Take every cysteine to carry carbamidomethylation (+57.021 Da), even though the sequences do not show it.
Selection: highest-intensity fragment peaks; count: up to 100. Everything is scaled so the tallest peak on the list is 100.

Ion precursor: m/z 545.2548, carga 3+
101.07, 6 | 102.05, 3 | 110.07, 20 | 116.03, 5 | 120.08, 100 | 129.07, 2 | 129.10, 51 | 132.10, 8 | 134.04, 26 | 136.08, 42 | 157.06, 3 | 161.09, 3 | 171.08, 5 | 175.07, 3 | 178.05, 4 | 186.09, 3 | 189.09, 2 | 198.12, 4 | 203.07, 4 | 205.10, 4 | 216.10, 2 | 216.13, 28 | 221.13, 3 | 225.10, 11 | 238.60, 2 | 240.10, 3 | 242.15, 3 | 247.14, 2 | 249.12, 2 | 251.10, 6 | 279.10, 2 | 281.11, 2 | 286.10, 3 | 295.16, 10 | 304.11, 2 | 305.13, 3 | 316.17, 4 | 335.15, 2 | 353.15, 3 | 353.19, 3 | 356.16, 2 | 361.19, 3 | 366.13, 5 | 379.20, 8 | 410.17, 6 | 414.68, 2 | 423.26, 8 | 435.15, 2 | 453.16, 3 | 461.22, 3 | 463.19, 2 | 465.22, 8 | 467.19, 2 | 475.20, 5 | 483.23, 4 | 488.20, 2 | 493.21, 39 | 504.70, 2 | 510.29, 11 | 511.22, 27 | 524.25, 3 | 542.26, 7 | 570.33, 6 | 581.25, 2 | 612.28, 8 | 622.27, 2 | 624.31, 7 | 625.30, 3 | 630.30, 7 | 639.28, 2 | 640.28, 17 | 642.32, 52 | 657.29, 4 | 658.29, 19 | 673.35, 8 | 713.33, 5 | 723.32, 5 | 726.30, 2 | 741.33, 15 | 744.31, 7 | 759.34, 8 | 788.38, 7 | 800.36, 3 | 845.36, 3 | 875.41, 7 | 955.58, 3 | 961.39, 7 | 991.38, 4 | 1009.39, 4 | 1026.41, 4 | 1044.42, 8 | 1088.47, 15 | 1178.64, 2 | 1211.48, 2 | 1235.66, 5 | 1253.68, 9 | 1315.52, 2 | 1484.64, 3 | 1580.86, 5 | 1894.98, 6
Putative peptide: HSQGTFTSDYSKYL, probability 99%
Modified residues: none
Calculated mass: 1632.7420 Da
Intensity explained: 60%
Cleavages seen: 12 of 13
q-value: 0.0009
Order taken from the database: H1-S2
Ions assigned: {"immonium Q": 101.07, "immonium H": 110.07, "immonium F": 120.08, "y1+": 132.10, "immonium Y": 136.08, "int. TS-CO": 161.09, "int. TS-H2O": 171.08, "int. SD-CO": 175.07, "int. TS": 189.09, "int. SK-H2O": 198.12, "int. SD": 203.07, "int. SQ": 216.10, "int. SK": 216.13, "int. TF-CO": 221.13, "b2+": 225.10, "int. TF": 249.12, "int. YS": 251.10, "int. DY": 279.10, "int. TSD-H2O": 286.10, "y2+": 295.16, "int. TSD": 304.11, "b3-H2O+": 335.15, "b3+": 353.15, "int. YSK-H2O": 361.19, "int. SDY": 366.13, "int. YSK": 379.20, "b4+": 410.17, "b8-H2O++": 414.68, "y3+": 423.26, "int. SDYS": 453.16, "a5+": 483.23, "b5-H2O+": 493.21, "y4+": 510.29, "b5+": 511.22, "int. YSKY": 542.26, "a6+": 630.30, "b6-H2O+": 640.28, "b6+": 658.29, "y5+": 673.35, "b7-H2O+": 741.33, "b7+": 759.34, "y6+": 788.38, "y7+": 875.41, "b9+": 961.39, "b11+": 1211.48, "b13-H2O+": 1484.64}

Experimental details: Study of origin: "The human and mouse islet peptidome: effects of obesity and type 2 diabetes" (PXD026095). The study's record names Homo sapiens and Mus musculus. Was there a digestion step? No, the peptides were measured without protease treatment. Spectrometer: Q Exactive.